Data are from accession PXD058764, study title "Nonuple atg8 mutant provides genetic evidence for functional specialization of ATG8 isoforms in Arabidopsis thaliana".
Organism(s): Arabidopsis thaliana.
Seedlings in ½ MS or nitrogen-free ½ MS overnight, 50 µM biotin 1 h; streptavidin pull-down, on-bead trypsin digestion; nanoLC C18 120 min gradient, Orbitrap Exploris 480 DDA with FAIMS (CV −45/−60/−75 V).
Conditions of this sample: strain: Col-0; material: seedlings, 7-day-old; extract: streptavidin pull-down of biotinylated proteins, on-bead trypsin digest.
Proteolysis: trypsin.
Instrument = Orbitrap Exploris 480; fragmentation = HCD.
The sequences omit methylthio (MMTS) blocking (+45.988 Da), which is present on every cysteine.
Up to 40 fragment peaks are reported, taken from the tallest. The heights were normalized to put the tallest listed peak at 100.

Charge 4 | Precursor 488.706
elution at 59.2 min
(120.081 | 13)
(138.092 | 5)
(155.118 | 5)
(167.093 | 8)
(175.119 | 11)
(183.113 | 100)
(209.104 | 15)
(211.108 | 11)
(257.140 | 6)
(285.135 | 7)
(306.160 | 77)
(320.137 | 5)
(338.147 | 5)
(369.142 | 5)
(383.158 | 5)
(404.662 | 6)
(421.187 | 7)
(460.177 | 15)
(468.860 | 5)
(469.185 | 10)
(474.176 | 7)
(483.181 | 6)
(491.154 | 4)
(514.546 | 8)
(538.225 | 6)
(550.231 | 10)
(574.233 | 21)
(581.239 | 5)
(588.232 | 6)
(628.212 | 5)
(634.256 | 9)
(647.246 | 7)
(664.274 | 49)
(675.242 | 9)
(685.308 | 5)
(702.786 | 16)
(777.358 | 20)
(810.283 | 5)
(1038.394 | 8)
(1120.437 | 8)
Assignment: [Gln->pyro-Glu]-QVEAHHFCGHINEDMR (secure)
Modified residues: cyclisation to pyroglutamate on the N-terminus
Elemental formula: C81H118N26O25S3
Matched intensity: 79%
Backbone bonds with an ion: 13 of 15
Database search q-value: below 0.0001
Source protein: Oil body-associated protein 1A (OBAP1A, Q9ZVY7)
Protein's organism: Arabidopsis thaliana
Measured neutral mass: 1950.795 Da
Residues the ladder does not order: Q1-V2, C8-G9
Peak annotations: 120.081 = immonium F, 175.119 = y1, 183.113 = a2, 209.104 = internal AH, 211.108 = b2, 257.140 = internal HF-CO, 285.135 = internal HF, 306.160 = y2, 320.137 = internal EAH-H2O, 338.147 = internal EAH, 421.187 = y3, 468.860 = y11+++, 491.154 = internal HFCG, 514.546 = y12+++, 538.225 = y13+++, 550.231 = y4, 581.239 = y14+++, 588.232 = b10++, 634.256 = y10++, 647.246 = y5-NH3, 664.274 = y5, 685.308 = b6, 702.786 = y11++, 777.358 = y6, 1038.394 = b9, 1120.437 = y9